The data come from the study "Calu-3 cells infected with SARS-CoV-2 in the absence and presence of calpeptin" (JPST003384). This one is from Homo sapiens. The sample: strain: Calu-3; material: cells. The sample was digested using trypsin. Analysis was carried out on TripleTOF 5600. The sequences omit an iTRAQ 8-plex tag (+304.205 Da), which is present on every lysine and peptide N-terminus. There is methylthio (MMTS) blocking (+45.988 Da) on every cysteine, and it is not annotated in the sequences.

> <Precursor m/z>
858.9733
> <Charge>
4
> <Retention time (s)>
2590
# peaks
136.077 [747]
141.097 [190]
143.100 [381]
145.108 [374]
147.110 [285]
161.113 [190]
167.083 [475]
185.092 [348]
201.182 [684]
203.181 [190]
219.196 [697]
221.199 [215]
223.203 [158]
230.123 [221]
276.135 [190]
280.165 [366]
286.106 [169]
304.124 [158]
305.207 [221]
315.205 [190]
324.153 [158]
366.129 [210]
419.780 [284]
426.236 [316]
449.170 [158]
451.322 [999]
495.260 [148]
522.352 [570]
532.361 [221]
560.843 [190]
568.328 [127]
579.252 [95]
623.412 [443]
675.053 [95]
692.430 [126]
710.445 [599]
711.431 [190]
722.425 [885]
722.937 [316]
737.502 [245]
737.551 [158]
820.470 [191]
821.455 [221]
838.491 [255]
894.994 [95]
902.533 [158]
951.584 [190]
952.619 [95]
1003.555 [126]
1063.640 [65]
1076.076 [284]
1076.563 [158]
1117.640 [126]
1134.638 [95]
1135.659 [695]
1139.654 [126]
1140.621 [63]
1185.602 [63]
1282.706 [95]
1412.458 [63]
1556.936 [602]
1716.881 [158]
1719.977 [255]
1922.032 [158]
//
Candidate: KTPQGPPEIYSDTQFPSLQSTAK [99%]
PTMs: only the fixed ones; Chemical formula: C133[13C]21H246N37[15N]3O47; Precursor error: -1.9 ppm; Bond coverage: 16 of 22; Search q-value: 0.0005; Species: Homo sapiens; Observed mass: 3431.864 Da; Order not shown by the fragments: P3-Q4, P6-E8, S11-D12, T13-Q14, P16-S17
Interpreted peaks: 136.077: imm Y, 185.092: PS internal, 276.135: QF internal, 324.153: PPE internal, 366.129: YSD internal, 419.780: b2++, 426.236: PSLQ internal, 451.322: y1, 522.352: y2, 560.843: b5++, 568.328: y8++, 623.412: y3, 692.430: y4-H2O, 710.445: y4, 722.425: b8++, 737.502: b1, 820.470: y5-H2O, 821.455: y5-NH3, 838.491: y5, 894.994: b11-H2O++, 951.584: y6, 1003.555: b13-NH3++, 1076.076: b14++, 1117.640: y8-H2O, 1135.659: y8, 1140.621: b15-H2O++, 1185.602: y19++, 1282.706: y9, 1556.936: b9, 1719.977: b10, 1922.032: b12